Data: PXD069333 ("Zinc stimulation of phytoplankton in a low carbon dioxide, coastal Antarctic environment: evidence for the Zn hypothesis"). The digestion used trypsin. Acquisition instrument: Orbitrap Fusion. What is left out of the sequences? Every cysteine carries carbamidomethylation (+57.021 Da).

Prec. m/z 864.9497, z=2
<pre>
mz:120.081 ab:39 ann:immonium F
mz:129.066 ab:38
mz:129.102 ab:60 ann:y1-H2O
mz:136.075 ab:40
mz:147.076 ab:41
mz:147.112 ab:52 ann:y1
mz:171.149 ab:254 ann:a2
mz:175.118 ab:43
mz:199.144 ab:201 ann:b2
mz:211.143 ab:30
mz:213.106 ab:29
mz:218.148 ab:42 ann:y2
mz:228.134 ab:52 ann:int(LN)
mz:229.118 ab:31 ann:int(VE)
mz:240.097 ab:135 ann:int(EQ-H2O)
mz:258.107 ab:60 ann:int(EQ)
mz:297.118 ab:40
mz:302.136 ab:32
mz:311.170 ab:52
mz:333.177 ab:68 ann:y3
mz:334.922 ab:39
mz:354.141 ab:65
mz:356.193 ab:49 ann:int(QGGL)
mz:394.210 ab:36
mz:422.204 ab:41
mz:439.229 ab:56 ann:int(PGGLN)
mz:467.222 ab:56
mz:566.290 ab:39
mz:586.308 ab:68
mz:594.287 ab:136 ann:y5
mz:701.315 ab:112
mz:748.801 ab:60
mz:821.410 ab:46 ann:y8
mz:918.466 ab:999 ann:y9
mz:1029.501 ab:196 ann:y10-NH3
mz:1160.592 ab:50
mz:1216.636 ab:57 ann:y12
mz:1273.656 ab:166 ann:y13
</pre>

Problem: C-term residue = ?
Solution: Lysine, symbol K.

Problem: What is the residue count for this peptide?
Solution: It has 17 residues.

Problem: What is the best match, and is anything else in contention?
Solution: VVEQGGLQPGGLNFDAK
Certainty: 99%
Runners-up: n/a

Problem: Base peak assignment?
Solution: The peak at m/z 918.466 is y9: the last 9 residues (PGGLNFDAK), charge 1+.

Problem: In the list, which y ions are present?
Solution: y1, y2, y3, y5, y8, y9, y12 and y13.

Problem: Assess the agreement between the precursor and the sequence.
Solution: The m/z calculates to 864.9494, so the error is +0.3 ppm.

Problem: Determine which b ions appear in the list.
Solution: b2.